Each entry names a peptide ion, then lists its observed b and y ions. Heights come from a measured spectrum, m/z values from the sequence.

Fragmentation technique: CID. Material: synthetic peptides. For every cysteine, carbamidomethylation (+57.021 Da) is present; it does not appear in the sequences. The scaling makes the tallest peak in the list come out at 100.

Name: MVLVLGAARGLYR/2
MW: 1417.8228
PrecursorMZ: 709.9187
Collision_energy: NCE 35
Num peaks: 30
231.116 47 b_2+
338.182 8 y_2+
344.200 89 b_3+
368.217 2 y_6++
403.735 3 y_7++
432.246 6 y_8++
443.269 35 b_4+
451.266 6 y_3+
456.278 2 b_9++
488.788 19 y_9++
508.288 58 y_4+
538.322 24 y_10++
541.331 1 b_11++
556.353 9 b_5+
594.864 47 y_11++
613.374 9 b_6+
644.398 15 y_12++
664.389 9 y_5+
684.411 8 b_7+
735.426 5 y_6+
755.448 5 b_8+
806.463 8 y_7+
863.485 42 y_8+
911.549 46 b_9+
968.571 6 b_10+
976.569 33 y_9+
1075.637 10 y_10+
1081.655 31 b_11+
1188.721 7 y_11+
1244.718 100 b_12+

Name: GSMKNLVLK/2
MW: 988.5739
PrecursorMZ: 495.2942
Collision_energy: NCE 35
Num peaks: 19
202.602 1 b_4++
236.678 1 y_4++
259.623 1 b_5++
260.197 71 y_2+
276.101 2 b_3+
293.700 1 y_5++
359.265 20 y_3+
365.699 2 b_7++
404.196 6 b_4+
466.784 25 y_8++
472.349 36 y_4+
518.239 7 b_5+
586.392 100 y_5+
631.323 22 b_6+
714.487 68 y_6+
730.392 65 b_7+
843.476 64 b_8+
845.528 17 y_7+
932.560 1 y_8+

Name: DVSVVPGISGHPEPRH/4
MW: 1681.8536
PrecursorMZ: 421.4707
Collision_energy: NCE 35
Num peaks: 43
137.082 1 y_3+++
156.077 5 y_1+
180.096 1 y_4+++
205.119 1 y_3++
212.447 1 y_5+++
215.103 10 b_2+
258.133 1 y_6+++
277.140 1 y_7+++
302.135 1 b_3+
306.151 2 y_8+++
312.178 2 y_2+
318.167 2 y_5++
343.846 4 y_9+++
362.853 1 y_10+++
395.204 100 y_11+++
401.203 8 b_4+
409.231 4 y_3+
415.207 1 y_7++
458.723 23 y_8++
461.249 2 y_13+++
500.271 26 b_5+
509.935 3 b_15+++
515.265 5 y_9++
523.283 2 y_15+++
524.775 2 b_11++
538.273 2 y_4+
543.776 6 y_10++
573.301 1 b_12++
592.302 32 y_11++
597.324 1 b_6+
635.326 1 y_5+
641.836 7 y_12++
654.346 4 b_7+
686.349 1 b_14++
691.370 1 y_13++
764.399 1 b_15++
767.430 1 b_8+
772.385 1 y_6+
784.421 1 y_15++
854.462 1 b_9+
911.483 1 b_10+
1029.522 1 y_9+
1048.542 1 b_11+

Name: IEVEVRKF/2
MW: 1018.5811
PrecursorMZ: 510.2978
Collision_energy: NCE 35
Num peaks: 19
166.086 2 y_1+
243.134 54 b_2+
275.179 1 y_4++
294.181 4 y_2+
339.700 2 y_5++
342.202 7 b_3+
363.711 1 b_6++
389.235 90 y_6++
427.758 8 b_7++
450.282 10 y_3+
453.756 34 y_7++
471.245 6 b_4+
549.351 29 y_4+
570.313 1 b_5+
678.393 42 y_5+
726.414 8 b_6+
777.462 100 y_6+
854.509 4 b_7+
906.504 8 y_7+

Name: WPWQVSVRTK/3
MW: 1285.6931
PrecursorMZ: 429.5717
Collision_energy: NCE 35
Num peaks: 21
147.113 3 y_1+
248.160 2 y_2+
252.169 2 y_4++
284.139 7 b_2+
295.685 15 y_5++
345.219 15 y_6++
404.262 19 y_3+
409.248 45 y_7++
470.219 3 b_3+
502.288 31 y_8++
503.330 9 y_4+
520.277 26 b_8++
550.814 100 y_9++
570.801 39 b_9++
590.362 10 y_5+
598.277 4 b_4+
689.430 4 y_6+
697.346 1 b_5+
784.378 1 b_6+
817.489 1 y_7+
1003.568 1 y_8+

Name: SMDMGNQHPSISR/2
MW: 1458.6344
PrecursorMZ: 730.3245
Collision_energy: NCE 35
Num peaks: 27
219.080 1 b_2+
262.151 7 y_2+
334.107 4 b_3+
375.235 3 y_3+
451.168 1 b_8++
462.267 5 y_4+
469.744 2 y_8++
498.254 10 y_9++
522.169 5 b_5+
543.211 11 b_10++
559.320 100 y_5+
563.775 61 y_10++
621.288 34 y_11++
636.212 3 b_6+
643.269 3 b_12++
696.379 28 y_6+
764.270 5 b_7+
824.437 9 y_7+
901.329 50 b_8+
938.480 4 y_8+
995.502 13 y_9+
998.382 4 b_9+
1085.414 2 b_10+
1126.542 3 y_10+
1198.498 6 b_11+
1241.569 3 y_11+
1285.530 6 b_12+

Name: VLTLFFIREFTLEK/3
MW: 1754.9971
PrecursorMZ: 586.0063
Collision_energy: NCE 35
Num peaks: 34
195.123 1 y_3++
213.160 10 b_2+
245.647 1 y_4++
276.155 1 y_2+
314.207 2 b_3+
319.181 1 y_5++
383.703 1 y_6++
389.239 1 y_3+
427.292 1 b_4+
461.753 1 y_7++
490.287 1 y_4+
518.295 2 y_8++
560.332 1 b_9++
574.360 4 b_5+
591.830 4 y_9++
637.356 1 y_5+
665.364 19 y_10++
684.390 1 b_11++
721.428 1 b_6+
721.906 9 y_11++
740.932 1 b_12++
766.398 2 y_6+
772.430 100 y_12++
805.453 1 b_13++
828.972 10 y_13++
834.512 1 b_7+
922.499 1 y_7+
990.614 1 b_8+
1035.583 1 y_8+
1119.656 1 b_9+
1182.652 1 y_9+
1266.724 1 b_10+
1329.720 1 y_10+
1480.856 1 b_12+